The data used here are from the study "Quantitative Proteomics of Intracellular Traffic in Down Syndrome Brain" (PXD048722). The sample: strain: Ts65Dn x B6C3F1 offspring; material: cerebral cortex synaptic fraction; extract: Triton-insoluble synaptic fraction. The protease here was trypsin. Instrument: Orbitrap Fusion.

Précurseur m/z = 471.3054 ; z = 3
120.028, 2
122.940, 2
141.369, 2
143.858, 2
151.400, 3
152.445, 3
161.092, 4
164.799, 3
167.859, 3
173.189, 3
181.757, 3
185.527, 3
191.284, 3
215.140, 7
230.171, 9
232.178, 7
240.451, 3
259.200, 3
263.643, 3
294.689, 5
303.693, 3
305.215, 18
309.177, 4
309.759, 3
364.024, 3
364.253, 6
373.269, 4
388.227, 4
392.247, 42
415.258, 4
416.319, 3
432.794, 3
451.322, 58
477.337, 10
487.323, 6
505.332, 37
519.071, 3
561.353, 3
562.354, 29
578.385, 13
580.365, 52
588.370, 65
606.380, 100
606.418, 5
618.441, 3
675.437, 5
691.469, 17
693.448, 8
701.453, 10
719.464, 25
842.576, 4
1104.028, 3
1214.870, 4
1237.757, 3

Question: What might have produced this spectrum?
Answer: (tmtpro)-SLTLIEK(tmtpro)
Confidence: probable
Runners-up: none

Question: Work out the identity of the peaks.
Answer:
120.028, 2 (unknown)
122.940, 2 (unknown)
141.369, 2 (unknown)
143.858, 2 (unknown)
151.400, 3 (unknown)
152.445, 3 (unknown)
161.092, 4 (unknown)
164.799, 3 (unknown)
167.859, 3 (unknown)
173.189, 3 (unknown)
181.757, 3 (unknown)
185.527, 3 (unknown)
191.284, 3 (unknown)
215.140, 7 (internal-LT)
230.171, 9 (unknown)
232.178, 7 (unknown)
240.451, 3 (unknown)
259.200, 3 (unknown)
263.643, 3 (unknown)
294.689, 5 (unknown)
303.693, 3 (unknown)
305.215, 18 (intact tag)
309.177, 4 (unknown)
309.759, 3 (unknown)
364.024, 3 (unknown)
364.253, 6 (a1)
373.269, 4 (unknown)
388.227, 4 (unknown)
392.247, 42 (b1)
415.258, 4 (unknown)
416.319, 3 (unknown)
432.794, 3 (unknown)
451.322, 58 (y1)
477.337, 10 (a2)
487.323, 6 (b2-H2O)
505.332, 37 (b2)
519.071, 3 (unknown)
561.353, 3 (unknown)
562.354, 29 (y2-H2O)
578.385, 13 (a3)
580.365, 52 (y2)
588.370, 65 (b3-H2O)
606.380, 100 (b3)
606.418, 5 (unknown)
618.441, 3 (unknown)
675.437, 5 (y3-H2O)
691.469, 17 (a4)
693.448, 8 (y3)
701.453, 10 (b4-H2O)
719.464, 25 (b4)
842.576, 4 (unknown)
1104.028, 3 (unknown)
1214.870, 4 (unknown)
1237.757, 3 (unknown)